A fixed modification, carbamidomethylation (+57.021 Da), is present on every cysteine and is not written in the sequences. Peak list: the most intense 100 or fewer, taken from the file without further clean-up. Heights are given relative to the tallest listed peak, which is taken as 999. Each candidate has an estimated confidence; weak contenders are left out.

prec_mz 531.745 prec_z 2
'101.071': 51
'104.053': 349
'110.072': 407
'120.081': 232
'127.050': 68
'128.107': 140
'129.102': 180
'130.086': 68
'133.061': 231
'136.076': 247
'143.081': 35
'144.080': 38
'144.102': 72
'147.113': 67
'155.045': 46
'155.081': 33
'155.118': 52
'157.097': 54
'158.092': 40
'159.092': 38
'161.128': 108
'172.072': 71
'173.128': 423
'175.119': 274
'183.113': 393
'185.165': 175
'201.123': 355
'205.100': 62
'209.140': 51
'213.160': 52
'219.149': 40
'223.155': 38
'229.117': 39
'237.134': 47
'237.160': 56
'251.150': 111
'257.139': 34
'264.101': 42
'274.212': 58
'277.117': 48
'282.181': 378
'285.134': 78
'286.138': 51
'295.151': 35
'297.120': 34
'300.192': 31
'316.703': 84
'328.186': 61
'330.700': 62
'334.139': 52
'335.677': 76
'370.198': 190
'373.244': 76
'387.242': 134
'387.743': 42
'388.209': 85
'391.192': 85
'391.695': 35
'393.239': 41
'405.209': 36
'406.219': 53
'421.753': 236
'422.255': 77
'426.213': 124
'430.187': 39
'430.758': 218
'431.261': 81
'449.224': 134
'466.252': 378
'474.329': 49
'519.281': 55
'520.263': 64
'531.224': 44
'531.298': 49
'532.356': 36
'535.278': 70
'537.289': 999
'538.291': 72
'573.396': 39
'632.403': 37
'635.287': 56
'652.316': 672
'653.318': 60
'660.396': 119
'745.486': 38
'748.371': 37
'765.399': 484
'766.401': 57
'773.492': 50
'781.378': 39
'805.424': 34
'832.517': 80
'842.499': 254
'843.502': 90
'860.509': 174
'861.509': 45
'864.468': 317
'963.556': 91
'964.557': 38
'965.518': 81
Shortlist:
#1 HLHFYTMN - 45%
#2 something unlisted - 55%
Measured neutral mass: 1061.475 Da
Assigned peaks:
- 133.061: y1
- 264.101: y2
- 251.150: b2
- 388.209: b3
- 535.278: b4
- 370.198: b3-H2O
- 781.378: b6-H2O
- 391.192: b6-H2O 2+
- 223.155: a2
- 104.053: M immonium
- 110.072: H immonium
- 120.081: F immonium
- 136.076: Y immonium
- 391.695: b6-H2O 2+ iso1

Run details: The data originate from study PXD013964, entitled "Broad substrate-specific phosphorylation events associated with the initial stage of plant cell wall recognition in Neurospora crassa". The sample derives from Neurospora crassa. Sample details: strain: FGSC 2489; genotype: wild type; medium: Vogel's salts, pre-grown on 2% sucrose; treatment: glucomannodextrins; dose: 2 mM; time: 2 minute. Digestion was done with trypsin. MS used: Q Exactive.